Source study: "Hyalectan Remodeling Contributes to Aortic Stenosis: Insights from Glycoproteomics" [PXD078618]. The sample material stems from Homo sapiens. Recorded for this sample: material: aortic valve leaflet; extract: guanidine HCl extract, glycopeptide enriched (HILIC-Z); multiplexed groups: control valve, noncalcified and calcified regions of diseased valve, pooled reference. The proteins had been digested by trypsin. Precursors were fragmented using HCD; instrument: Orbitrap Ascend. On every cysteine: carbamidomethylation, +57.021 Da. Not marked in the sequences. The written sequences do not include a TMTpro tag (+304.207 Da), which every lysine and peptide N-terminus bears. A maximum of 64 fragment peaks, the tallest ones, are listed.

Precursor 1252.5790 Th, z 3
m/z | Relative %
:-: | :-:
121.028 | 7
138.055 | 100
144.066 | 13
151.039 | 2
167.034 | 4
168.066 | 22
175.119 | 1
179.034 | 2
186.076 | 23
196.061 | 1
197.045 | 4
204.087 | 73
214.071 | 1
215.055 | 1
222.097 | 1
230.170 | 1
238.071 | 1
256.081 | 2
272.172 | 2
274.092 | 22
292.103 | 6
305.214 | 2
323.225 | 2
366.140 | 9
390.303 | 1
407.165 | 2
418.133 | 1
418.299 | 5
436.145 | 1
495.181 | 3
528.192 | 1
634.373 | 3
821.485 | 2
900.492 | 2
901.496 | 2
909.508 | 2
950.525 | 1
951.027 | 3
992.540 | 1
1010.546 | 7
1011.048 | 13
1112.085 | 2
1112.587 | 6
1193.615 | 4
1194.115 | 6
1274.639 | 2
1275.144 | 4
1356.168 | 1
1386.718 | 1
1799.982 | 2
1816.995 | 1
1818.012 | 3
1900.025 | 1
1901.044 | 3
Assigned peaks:
ox HexNAc fragment 138.055
ox HexNAc fragment 144.066
ox HexNAc-2H2O 168.066
y1 175.119
ox HexNAc-H2O 186.076
ox HexNAc 204.087
y2 272.172
ox NeuAc-H2O 274.092
ox NeuAc 292.103
whole tag 305.214
ox HexHexNAc 366.140
a1 390.303
b1 418.299
ox Hex2HexNAc 528.192
b3 634.373
Y1^2 1010.546
Y1^2+i 1011.048
Y2^2 1112.085
Y0 1816.995
Potential peptides:
#1 ITDIENGSLANIPR, glycosylated (about 1939 Da of glycan, composition uncertain)	very likely, 90%
Measured neutral mass: 3754.715 Da